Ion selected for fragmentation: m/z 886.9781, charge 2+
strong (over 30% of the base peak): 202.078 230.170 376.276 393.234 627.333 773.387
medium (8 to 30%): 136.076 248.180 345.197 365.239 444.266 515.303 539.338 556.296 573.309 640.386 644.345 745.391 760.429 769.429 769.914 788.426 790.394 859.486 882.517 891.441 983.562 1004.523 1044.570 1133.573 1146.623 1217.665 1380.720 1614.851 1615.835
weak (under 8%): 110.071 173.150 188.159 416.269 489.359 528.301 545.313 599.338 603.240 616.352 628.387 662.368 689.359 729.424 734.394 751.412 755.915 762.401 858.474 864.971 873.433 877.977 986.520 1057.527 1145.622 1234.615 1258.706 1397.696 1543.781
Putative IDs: {"(tmt)-YYAYTIETYK(tmt)": "99%"}
Modifications: a TMT 6/10/11-plex tag on the N-terminus and a TMT 6/10/11-plex tag on K10
Formula: C80[13C]8H127N13[15N]2O23
Bonds covered: 9 of 9
Identified fragments: 376.276 is y1+; 539.338 is y2+; 640.386 is y3+; 769.429 is y4+; 882.517 is y5+; 983.562 is y6+; 1146.623 is y7+; 1217.665 is y8+; 1380.720 is y9+; 393.234 is b1+; 556.296 is b2+; 627.333 is b3+; 790.394 is b4+; 891.441 is b5+; 1004.523 is b6+; 1133.573 is b7+; 1234.615 is b8+; 1397.696 is b9+; 751.412 is y4-H2O+; 873.433 is b5-H2O+; 986.520 is b6-H2O+; 365.239 is a1+; 528.301 is a2+; 599.338 is a3+; 762.401 is a4+; 877.977 is parent-H2O++; 136.076 is imm. Y; 230.170 is whole tag

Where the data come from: Sample source (organism): Chryseobacterium sp. P567. Experimental condition: strain: WX1; material: cells; time: 24 h; medium: doxycycline degradation medium. Enzymatic digestion was performed using trypsin. Measured on Orbitrap Exploris 480 (HCD).